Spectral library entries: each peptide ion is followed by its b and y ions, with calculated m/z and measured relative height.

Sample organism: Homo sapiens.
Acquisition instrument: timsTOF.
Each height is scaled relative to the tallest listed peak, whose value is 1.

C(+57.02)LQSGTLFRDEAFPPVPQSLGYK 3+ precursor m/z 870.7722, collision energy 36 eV
274.122|0.59 = b2
367.198|0.22 = y3
402.181|0.12 = b3
489.213|0.16 = b4
532.271|0.70 = b9^2
543.303|1.00 = y10^2
616.837|0.46 = y11^2
647.282|0.26 = b6
689.825|0.45 = b12^2
763.359|0.30 = b13^2
792.425|0.39 = y7
811.885|0.31 = b14^2
852.441|0.20 = y15^2
907.434|0.16 = b8
909.946|0.34 = b16^2
958.472|0.15 = b17^2
982.517|0.26 = y17^2
988.546|0.10 = y9
1061.552|0.13 = y19^2
1063.535|0.37 = b9
1085.599|0.25 = y10
1105.068|0.32 = y20^2
1169.097|0.15 = y21^2
1178.562|0.33 = b10
1232.667|0.32 = y11
1378.642|0.16 = b12
1525.710|0.53 = b13

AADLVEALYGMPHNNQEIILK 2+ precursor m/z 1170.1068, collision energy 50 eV
371.193|0.44 = b4
470.261|0.59 = b5
599.304|0.84 = b6
670.341|0.81 = b7
783.425|0.80 = b8
1205.664|1.00 = y10
1393.726|0.31 = y12
1556.789|0.56 = y13

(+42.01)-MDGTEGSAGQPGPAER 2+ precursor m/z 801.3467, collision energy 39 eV
289.085|0.44 = b2
447.154|0.67 = b4
626.326|1.00 = y6
633.218|0.30 = b6
791.288|0.20 = b8
811.406|0.24 = y8
848.309|0.19 = b9
882.443|0.43 = y9
969.475|0.29 = y10
1026.496|0.11 = y11
1155.539|0.40 = y12

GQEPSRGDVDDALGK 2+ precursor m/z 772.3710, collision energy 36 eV
315.130|0.67 = b3
317.218|1.00 = y3
388.255|0.67 = y4
503.282|0.49 = y5
717.378|0.57 = y7
827.364|0.56 = b8
1041.460|0.44 = b10
1340.608|0.47 = b13

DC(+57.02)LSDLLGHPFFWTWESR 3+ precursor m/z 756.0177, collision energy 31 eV
391.194|0.51 = y3
476.181|0.69 = b4
591.208|0.53 = b5
781.881|1.00 = y12^2
864.400|0.59 = y6
939.452|0.66 = y15^2
995.994|0.77 = y16^2

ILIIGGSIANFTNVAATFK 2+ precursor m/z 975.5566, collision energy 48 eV
227.175|1.00 = b2
294.181|0.46 = y2
340.259|0.83 = b3
395.229|0.28 = y3
453.344|0.56 = b4
466.266|0.28 = y4
510.365|0.39 = b5
537.303|0.33 = y5
567.386|0.39 = b6
654.419|0.43 = b7
750.414|0.58 = y7
838.540|0.54 = b9
851.462|0.63 = y8
998.531|0.26 = y9
1099.651|0.44 = b11
1112.573|0.26 = y10
1183.611|0.44 = y11
1296.695|0.39 = y12
1440.748|0.24 = y14
1497.770|1.00 = y15

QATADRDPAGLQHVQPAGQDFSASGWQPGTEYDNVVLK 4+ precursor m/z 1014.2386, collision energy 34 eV
359.265|0.42 = y3
572.377|0.18 = y5
612.802|0.50 = b12^2
617.819|1.00 = y11^2
681.849|0.19 = y12^2
687.404|0.33 = y6
774.888|0.68 = y13^2
794.895|0.49 = b15^2
803.399|0.43 = y14^2
850.467|0.17 = y7
855.396|0.29 = b8
971.480|0.34 = b19^2
999.484|0.11 = y18^2
1102.528|0.34 = b21^2
1181.562|0.40 = b23^2
1225.078|0.23 = b24^2
1233.582|0.43 = y23^2
1234.631|0.39 = y11
1253.589|0.31 = b25^2
1346.629|0.36 = b26^2
1347.146|0.29 = y25^2
1362.690|0.15 = y12
1410.658|0.33 = b27^2
1588.783|0.14 = b15
1605.791|0.11 = y14

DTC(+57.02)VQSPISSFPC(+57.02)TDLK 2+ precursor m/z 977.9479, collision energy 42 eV
377.113|0.60 = b3
476.181|1.00 = b4
604.240|0.63 = b5
691.272|0.57 = b6
733.355|0.54 = y6
880.423|0.60 = y7
901.408|0.30 = b8
988.440|0.53 = b9
1054.487|0.57 = y9
1222.541|0.53 = b11
1264.624|0.62 = y11
1351.656|0.42 = y12
1479.715|0.55 = y13